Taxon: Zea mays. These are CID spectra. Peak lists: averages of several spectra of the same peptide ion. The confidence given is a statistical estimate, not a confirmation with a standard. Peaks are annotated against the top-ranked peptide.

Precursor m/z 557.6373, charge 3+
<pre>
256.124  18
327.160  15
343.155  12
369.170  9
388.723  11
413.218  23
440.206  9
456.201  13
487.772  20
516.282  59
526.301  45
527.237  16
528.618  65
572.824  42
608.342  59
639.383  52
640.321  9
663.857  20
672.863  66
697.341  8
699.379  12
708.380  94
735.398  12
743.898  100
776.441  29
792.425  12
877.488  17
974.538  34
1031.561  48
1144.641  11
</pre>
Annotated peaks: [(256.124, "b3"), (327.160, "b4"), (343.155, "int(AAEA)"), (369.170, "int(PAAE)"), (388.723, "y6^2"), (413.218, "y3"), (440.206, "int(PAAEA)"), (456.201, "b5"), (487.772, "y8^2"), (516.282, "y9^2"), (526.301, "y4"), (527.237, "b6"), (528.618, "y15^3"), (572.824, "y10^2"), (608.342, "y11^2"), (639.383, "y5"), (640.321, "b7"), (663.857, "y12-H2O^2"), (672.863, "y12^2"), (697.341, "b8"), (699.379, "y13-H2O^2"), (708.380, "y13^2"), (743.898, "y14^2"), (776.441, "y6"), (792.425, "y15^2"), (877.488, "y7"), (974.538, "y8"), (1031.561, "y9"), (1144.641, "y10")]
Top candidate: SPAAEALGPTHLLHTR
Conf.: confident, 99%
Molecular formula: C73H119N23O22; Monoisotopic mass: 1669.8900 Da; Matched intensity: 99%; Residues whose order the peaks leave open: H14-R16